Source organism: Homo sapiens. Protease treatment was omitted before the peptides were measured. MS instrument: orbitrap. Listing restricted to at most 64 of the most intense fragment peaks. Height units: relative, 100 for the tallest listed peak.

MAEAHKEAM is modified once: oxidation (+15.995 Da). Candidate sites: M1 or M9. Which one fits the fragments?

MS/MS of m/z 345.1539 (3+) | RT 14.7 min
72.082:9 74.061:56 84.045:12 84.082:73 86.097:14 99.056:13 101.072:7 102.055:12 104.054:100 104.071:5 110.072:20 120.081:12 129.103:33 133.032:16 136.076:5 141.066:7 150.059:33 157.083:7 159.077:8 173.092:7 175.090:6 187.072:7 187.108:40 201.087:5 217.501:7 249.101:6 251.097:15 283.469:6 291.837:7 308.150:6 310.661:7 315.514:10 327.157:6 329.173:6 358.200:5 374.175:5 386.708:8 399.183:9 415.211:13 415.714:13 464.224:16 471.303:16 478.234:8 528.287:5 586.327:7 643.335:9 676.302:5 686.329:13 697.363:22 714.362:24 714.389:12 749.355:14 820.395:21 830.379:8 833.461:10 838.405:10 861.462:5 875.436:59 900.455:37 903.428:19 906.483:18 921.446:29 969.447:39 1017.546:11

M1 is the site: M(+15.99)AEAHKEAM. The assignment to M1 agrees with y1 at 150.059, y4 at 478.234 and y6 at 686.329, while the assignment to M9 does not.

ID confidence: 0.99
Interpreted peaks:
  84.045 Imm-E-H2O
  84.082 Imm-K-NH3
  102.055 Imm-E
  104.054 Imm-M
  110.072 Imm-H
  150.059 y1
  308.150 y5++
  399.183 y7-H2O++
  478.234 y4
  686.329 y6
  749.355 b7-CH4SO
  820.395 b8-CH4SO